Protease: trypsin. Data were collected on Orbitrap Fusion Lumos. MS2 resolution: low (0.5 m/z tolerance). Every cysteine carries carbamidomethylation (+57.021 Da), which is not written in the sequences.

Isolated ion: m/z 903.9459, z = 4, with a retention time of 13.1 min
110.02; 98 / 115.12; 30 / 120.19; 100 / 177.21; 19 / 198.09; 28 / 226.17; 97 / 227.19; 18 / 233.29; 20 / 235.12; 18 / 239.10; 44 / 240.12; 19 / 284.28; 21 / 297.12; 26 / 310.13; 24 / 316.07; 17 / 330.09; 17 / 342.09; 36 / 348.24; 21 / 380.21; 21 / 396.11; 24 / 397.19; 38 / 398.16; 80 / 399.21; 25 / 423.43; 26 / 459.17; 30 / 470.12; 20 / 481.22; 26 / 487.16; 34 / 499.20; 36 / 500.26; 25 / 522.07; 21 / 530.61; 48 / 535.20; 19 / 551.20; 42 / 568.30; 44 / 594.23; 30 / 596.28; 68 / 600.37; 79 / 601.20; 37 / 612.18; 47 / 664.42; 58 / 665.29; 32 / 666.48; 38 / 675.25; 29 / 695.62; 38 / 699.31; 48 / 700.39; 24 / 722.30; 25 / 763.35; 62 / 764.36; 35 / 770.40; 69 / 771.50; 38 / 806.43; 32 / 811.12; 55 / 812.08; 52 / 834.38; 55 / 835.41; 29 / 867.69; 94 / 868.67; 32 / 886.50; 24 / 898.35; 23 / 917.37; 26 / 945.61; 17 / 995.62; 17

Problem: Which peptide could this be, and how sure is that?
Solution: LFHTLTVEASTHPDALVGTGFEDDPQAVLQTM(+15.99)R
Match probability: 0.99
Lower-ranked matches: none

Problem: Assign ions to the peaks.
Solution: H immonium (110.02) | F immonium (120.19) | b3-H2O+ (380.21) | b3+ (398.16) | b3+ isotope (399.21) | b4-H2O+ (481.22) | b4+ (499.20) | y4+ (551.20) | y5+ or b19+++ (664.42) | y6+ (763.35) | y6+ isotope (764.36) | b15++ (811.12) | y7+ (834.38) | y7+ isotope (835.41) | b16++ or y24+++ (867.69) | b17++ (917.37) | b18++ (945.61)